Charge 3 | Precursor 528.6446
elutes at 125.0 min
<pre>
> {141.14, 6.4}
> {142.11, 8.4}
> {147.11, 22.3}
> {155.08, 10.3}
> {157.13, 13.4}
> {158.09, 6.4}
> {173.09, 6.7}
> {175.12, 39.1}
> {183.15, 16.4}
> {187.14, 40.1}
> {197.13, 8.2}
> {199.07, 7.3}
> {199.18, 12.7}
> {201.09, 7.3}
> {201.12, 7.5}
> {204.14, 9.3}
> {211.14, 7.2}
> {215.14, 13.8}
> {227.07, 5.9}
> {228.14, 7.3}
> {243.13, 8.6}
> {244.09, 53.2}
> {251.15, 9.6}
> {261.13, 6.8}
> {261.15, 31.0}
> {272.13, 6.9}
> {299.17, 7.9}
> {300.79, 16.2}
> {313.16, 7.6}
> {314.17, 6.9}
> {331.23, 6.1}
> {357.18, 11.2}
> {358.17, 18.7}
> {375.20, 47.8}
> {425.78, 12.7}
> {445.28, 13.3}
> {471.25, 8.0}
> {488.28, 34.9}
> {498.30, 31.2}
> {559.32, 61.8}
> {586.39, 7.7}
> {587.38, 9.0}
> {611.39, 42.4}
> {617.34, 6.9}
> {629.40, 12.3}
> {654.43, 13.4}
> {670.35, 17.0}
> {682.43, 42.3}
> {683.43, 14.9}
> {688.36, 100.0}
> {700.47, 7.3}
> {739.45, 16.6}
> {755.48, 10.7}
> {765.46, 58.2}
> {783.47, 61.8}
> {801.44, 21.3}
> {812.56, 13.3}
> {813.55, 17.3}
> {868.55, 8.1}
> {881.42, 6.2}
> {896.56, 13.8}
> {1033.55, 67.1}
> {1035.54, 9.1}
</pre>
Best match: DRLLLATIEAINGGK, 99%
Chemical formula: C69H122N20O22
Error: +4.9 ppm
Intensity explained: 61%
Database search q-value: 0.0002
Source protein: Aldehyde dehydrogenase 1A1 (Aldh1a1, P51647)
Location: 99-113
Species: Rattus norvegicus
Measured neutral mass: 1582.912 Da
Ion assignments:
m/z 147.11: y(1)
m/z 155.08: int AT-H2O
m/z 173.09: int AT
m/z 187.14: int TI-CO
m/z 197.13: int TI-H2O
m/z 201.09: int EA
m/z 204.14: y(2)
m/z 215.14: int TI
m/z 228.14: int IN
m/z 243.13: int IE
m/z 261.15: y(3)
m/z 272.13: b(2)
m/z 314.17: int IEA
m/z 358.17: y(4)-NH3
m/z 375.20: y(4)
m/z 471.25: y(5)-NH3
m/z 488.28: y(5)
m/z 498.30: b(4)
m/z 559.32: y(6)
m/z 611.39: b(5)
m/z 670.35: y(7)-H2O
m/z 682.43: b(6)
m/z 688.36: y(7)
m/z 755.48: a(7)
m/z 765.46: b(7)-H2O
m/z 783.47: b(7)
m/z 801.44: y(8)
m/z 896.56: b(8)

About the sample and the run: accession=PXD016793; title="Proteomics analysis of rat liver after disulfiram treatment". Organism: Rattus norvegicus. Sample details: strain: Sprague-Dawley; material: liver; treatment: none (standard diet alone); dose: 0 mg/kg body weight; medium: standard diet; time: 12 weeks. Protease for the digest: trypsin. Setup: Q Exactive, HCD.